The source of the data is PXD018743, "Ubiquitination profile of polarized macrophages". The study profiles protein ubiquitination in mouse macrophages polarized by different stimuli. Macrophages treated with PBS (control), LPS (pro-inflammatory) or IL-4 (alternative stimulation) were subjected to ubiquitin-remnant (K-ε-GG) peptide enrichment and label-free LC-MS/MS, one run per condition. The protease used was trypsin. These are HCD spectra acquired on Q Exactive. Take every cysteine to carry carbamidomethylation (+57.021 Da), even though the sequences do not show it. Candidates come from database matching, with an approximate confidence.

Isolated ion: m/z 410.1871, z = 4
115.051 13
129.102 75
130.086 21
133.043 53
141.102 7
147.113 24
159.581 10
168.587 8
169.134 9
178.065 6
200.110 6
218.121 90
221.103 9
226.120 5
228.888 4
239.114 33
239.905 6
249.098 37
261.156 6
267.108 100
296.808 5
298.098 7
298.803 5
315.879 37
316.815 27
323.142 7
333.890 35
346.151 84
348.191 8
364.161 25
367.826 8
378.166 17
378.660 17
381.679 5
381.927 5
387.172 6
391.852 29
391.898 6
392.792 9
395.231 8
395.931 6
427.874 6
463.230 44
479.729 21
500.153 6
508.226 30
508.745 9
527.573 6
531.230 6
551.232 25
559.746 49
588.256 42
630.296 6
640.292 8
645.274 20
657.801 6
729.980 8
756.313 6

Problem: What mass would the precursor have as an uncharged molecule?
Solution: First m/z − 1.00728, then × 4: 1636.719 Da.

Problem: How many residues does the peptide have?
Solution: The peptide is 12 residues long.

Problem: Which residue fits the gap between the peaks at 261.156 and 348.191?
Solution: Subtraction gives 87.035, which matches the residue mass of serine (S) (87.032).

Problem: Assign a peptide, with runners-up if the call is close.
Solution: HEPVCK[GG]QHCSNK
Chance of being right: 99%

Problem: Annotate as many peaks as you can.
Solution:
147.113  y1 +K
261.156  y2 +N
348.191  y3 +S
645.274  y5 +HC
323.142  y5²⁺
387.172  y6²⁺ +Q
588.256  y8²⁺ +CK[GG]
267.108  b2 +HE
364.161  b3 +P
463.230  b4 +V
129.102  y1-H2O
130.086  y1-NH3
756.313  y6-NH3
378.166  y6-H2O²⁺
378.660  y6-NH3²⁺
249.098  b2-H2O
346.151  b3-H2O
239.114  a2
298.098  int HC
133.043  Imm-C(cam)

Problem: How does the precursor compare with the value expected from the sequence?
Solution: Error in ppm: -0.3 (calculated m/z 410.1872).

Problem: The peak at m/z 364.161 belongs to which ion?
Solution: The ion b3 gives the peak at m/z 364.161; it corresponds to the first 3 residues (HEP), charge 1+.

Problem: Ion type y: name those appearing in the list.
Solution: y1, y2, y3, y5, y6 and y8.

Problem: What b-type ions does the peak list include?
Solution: b2, b3 and b4.